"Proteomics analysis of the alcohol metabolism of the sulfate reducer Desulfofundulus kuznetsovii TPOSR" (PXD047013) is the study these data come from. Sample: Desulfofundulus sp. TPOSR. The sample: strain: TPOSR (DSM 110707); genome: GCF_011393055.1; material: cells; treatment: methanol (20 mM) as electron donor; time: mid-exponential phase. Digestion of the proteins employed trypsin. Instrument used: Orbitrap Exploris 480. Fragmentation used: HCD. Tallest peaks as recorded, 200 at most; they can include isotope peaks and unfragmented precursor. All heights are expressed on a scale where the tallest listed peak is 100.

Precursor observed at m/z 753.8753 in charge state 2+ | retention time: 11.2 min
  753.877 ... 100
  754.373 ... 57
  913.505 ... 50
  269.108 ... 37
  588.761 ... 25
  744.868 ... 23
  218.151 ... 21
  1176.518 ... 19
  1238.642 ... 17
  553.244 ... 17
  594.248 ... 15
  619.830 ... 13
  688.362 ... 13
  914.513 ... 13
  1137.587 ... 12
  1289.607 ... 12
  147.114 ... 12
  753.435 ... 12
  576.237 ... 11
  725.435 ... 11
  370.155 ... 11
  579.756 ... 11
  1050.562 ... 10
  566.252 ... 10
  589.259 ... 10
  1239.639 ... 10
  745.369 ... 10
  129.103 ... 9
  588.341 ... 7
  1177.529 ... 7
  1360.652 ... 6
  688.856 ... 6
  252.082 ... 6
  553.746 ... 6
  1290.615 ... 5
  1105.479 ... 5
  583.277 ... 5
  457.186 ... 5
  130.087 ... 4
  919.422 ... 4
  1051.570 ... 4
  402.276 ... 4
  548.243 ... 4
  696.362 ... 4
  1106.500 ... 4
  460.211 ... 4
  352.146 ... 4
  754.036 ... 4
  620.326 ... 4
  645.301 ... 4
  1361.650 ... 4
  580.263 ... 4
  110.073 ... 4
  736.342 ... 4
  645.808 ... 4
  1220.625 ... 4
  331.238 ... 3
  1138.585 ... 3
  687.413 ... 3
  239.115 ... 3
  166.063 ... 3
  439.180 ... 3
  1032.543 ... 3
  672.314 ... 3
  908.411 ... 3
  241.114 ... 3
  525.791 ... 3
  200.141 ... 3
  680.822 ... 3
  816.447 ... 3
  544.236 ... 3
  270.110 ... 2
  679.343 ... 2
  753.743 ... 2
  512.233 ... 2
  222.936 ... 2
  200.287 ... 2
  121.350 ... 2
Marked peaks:
147.114	y1
218.151	y2
331.238	y3
402.276	y4
588.341	y6
687.413	y7
816.447	y8
913.505	y9
1050.562	y10
525.791	y10^2+
1137.587	y11
1238.642	y12
619.830	y12^2+
688.362	y13^2+
269.108	b2
370.155	b3
457.186	b4
594.248	b5
919.422	b8
460.211	b8^2+
1105.479	b10
553.244	b10^2+
1176.518	b11
588.761	b11^2+
1289.607	b12
645.301	b12^2+
1360.652	b13
680.822	b13^2+
129.103	y1-H2O
130.087	y1-NH3
200.141	y2-H2O
1032.543	y10-H2O
1220.625	y12-H2O
679.343	y13-H2O^2+
352.146	b3-H2O
439.180	b4-H2O
576.237	b5-H2O
544.236	b10-H2O^2+
579.756	b11-H2O^2+
241.114	a2
566.252	a5
744.868	precursor-H2O^2+
753.877	precursor^2+
239.115	internal HT
583.277	internal PEVGEA
110.073	immonium H
270.110	b2 iso1
553.746	b10^2+ iso1
580.263	b11-H2O^2+ iso1
589.259	b11^2+ iso1
620.326	y12^2+ iso1
645.808	b12^2+ iso1
745.369	precursor-H2O^2+ iso1
754.373	precursor^2+ iso1
914.513	y9 iso1
1051.570	y10 iso1
1138.585	y11 iso1
1177.529	b11 iso1
1239.639	y12 iso1
1290.615	b12 iso1
1361.650	b13 iso1
Peptide call: MHTSHPEVGEAIAK (99%)
Chemical formula: C64H103N19O21S | Monoisotopic mass: 1505.7297 Da | Precursor error: +4.2 ppm | Backbone bonds with an ion: 12 of 13 | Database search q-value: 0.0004 | Precursor neutral mass: 1505.736 Da | Specificity: one end was not made by the enzyme | Order not fixed by the main ion series: G9-E10